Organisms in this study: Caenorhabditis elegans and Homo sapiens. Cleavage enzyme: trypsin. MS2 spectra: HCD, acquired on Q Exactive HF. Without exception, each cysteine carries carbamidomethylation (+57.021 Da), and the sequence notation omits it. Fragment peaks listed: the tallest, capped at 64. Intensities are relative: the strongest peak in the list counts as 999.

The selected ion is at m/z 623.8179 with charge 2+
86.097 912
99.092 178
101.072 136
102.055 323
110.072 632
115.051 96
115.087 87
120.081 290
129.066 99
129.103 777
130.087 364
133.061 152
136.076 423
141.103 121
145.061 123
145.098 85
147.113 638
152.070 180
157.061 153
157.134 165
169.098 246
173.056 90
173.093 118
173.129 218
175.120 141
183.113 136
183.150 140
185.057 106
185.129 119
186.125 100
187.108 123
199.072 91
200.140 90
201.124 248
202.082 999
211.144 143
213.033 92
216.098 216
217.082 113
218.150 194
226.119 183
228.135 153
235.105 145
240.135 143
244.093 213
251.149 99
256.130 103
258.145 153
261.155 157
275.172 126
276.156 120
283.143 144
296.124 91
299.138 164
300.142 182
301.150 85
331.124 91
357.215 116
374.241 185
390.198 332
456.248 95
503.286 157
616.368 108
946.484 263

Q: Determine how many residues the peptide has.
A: It contains 11 residues.

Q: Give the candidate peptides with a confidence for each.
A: SNVSENLINEK, 0.99

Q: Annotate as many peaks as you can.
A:
86.097,imm L/I
102.055,imm E
129.103,y1-18
130.087,y1-17
147.113,y1
185.057,b2-17
202.082,b2
258.145,y2-18
276.156,y2
283.143,b3-18
301.150,b3
331.124,internal-SEN
390.198,y3
503.286,y4
616.368,y5
946.484,y8

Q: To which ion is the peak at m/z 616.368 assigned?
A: m/z 616.368 = y5; the last 5 residues (LINEK), charge 1+.

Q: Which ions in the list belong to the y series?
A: y1, y2, y3, y4, y5 and y8.